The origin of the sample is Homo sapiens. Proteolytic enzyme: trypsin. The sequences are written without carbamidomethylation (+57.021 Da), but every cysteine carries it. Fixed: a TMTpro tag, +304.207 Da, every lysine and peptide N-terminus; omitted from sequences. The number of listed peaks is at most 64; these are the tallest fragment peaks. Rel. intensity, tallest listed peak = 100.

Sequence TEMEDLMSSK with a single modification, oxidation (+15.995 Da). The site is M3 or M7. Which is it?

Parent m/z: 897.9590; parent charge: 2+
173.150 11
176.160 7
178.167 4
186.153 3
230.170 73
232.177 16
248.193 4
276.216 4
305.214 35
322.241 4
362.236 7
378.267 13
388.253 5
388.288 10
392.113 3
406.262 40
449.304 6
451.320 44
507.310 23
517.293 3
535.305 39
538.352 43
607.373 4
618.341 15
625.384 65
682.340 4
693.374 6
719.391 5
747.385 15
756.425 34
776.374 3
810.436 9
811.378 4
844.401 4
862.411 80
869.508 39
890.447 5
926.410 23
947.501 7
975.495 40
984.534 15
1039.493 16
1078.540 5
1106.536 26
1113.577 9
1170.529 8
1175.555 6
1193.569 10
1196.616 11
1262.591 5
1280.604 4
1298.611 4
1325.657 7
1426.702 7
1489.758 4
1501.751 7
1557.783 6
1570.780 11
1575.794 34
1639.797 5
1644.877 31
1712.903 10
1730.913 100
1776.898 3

A modification at M3 accounts for y4 at 756.425, y5 at 869.508 and b5 at 926.410, whereas one at M7 does not. The modification resides on M3; written in full, TEM(ox)EDLMSSK.

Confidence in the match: secure
Fragment matches:
ion	m/z
intact tag	305.214
a1	378.267
internal M(ox)ED	392.113
b1	406.262
y1	451.320
a2	507.310
b2-H2O	517.293
b2	535.305
y2	538.352
y3-H2O	607.373
b3-CH4SO	618.341
y3	625.384
b3	682.340
b4-CH4SO	747.385
y4	756.425
b4	811.378
b5-CH4SO	862.411
y5	869.508
b5	926.410
b6-CH4SO	975.495
y6	984.534
b6	1039.493
b7-CH4SO	1106.536
y7	1113.577
b7	1170.529
b8-CH4SO	1193.569
y8-CH4SO	1196.616
b9-CH4SO	1280.604
y9-CH4SO	1325.657